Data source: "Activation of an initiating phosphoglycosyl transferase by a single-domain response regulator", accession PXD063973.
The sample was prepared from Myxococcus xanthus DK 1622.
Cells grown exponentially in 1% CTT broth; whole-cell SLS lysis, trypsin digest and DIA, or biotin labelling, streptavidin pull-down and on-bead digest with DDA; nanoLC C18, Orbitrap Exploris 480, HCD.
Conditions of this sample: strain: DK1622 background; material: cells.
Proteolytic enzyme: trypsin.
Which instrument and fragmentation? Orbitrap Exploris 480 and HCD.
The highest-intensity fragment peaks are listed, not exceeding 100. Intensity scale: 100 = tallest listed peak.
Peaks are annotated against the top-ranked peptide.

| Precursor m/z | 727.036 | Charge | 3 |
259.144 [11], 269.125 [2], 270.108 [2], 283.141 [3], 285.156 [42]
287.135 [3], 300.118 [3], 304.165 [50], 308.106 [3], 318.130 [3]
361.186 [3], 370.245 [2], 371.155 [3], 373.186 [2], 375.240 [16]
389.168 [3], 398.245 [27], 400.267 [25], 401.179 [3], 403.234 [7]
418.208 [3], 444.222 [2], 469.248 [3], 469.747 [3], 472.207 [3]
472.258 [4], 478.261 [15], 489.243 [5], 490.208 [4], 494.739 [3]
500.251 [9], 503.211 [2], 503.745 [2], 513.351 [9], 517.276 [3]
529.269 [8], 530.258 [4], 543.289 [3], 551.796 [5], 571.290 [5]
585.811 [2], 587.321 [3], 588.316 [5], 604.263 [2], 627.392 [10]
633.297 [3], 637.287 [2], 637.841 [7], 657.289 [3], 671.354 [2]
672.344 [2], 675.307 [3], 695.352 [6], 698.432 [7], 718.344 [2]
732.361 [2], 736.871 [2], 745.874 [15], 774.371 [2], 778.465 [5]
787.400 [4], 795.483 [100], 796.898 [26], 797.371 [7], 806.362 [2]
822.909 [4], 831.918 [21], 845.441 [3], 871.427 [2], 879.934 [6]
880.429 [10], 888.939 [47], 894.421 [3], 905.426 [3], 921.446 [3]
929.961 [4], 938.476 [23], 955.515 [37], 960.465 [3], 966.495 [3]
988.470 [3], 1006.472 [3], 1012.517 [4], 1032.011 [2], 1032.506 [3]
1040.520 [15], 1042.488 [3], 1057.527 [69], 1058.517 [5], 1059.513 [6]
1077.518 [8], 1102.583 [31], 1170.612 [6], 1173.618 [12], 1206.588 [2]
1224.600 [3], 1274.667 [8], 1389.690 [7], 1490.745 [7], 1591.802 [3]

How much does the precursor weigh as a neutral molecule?
Multiplying (m/z − 1.00728) by 3 gives a neutral mass of 2178.086 Da.

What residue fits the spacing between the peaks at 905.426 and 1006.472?
With a residue mass of 101.048, threonine (T) matches the gap of 101.046.

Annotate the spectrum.
* 269.125 = int. NAT-18
* 283.141 = int. PAN
* 285.156 = int. VNA
* 287.135 = int. NAT
* 300.118 = int. TTD-18
* 304.165 = b(3)
* 308.106 = int. FC(+57.02)
* 318.130 = int. TTD
* 361.186 = int. FVN
* 375.240 = a(4)
* 389.168 = int. ATTD
* 398.245 = y(7)(2+)
* 400.267 = y(3)
* 403.234 = b(4)
* 418.208 = int. GFVN
* 469.747 = y(8)-17(2+)
* 478.261 = y(8)(2+)
* 500.251 = b(5)-17
* 513.351 = y(4)
* 517.276 = b(5)
* 551.796 = y(9)(2+)
* 571.290 = b(6)-17
* 587.321 = y(10)(2+)
* 588.316 = b(6)
* 627.392 = y(5)
* 637.841 = y(11)(2+)
* 671.354 = b(7)-18
* 695.352 = y(12)(2+)
* 698.432 = y(6)
* 736.871 = y(13)-18(2+)
* 745.874 = y(13)(2+)
* 778.465 = y(7)-17
* 787.400 = y(14)-18(2+)
* 795.483 = y(7)
* 822.909 = y(15)-18(2+)
* 831.918 = y(15)(2+)
* 879.934 = y(16)-18(2+)
* 880.429 = y(16)-17(2+)
* 888.939 = y(16)(2+)
* 905.426 = b(9)
* 929.961 = y(17)-17(2+)
* 938.476 = y(17)(2+)
* 955.515 = y(8)
* 988.470 = b(10)-18
* 1006.472 = b(10)
* 1032.011 = y(19)-17(2+)
* 1032.506 = y(19)-17(2+) 13C
* 1040.520 = y(19)(2+)
* 1059.513 = b(11)-18
* 1077.518 = b(11)
* 1102.583 = y(9)
* 1173.618 = y(10)
* 1206.588 = b(12)-18
* 1224.600 = b(12)
* 1274.667 = y(11)
* 1389.690 = y(12)
* 1490.745 = y(13)
* 1591.802 = y(14)

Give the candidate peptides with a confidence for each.
* VGFVNATTDTAFC(+57.02)PANLPKR, probability 0.99

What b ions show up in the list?
b3, b4, b5, b6, b9, b10, b11 and b12.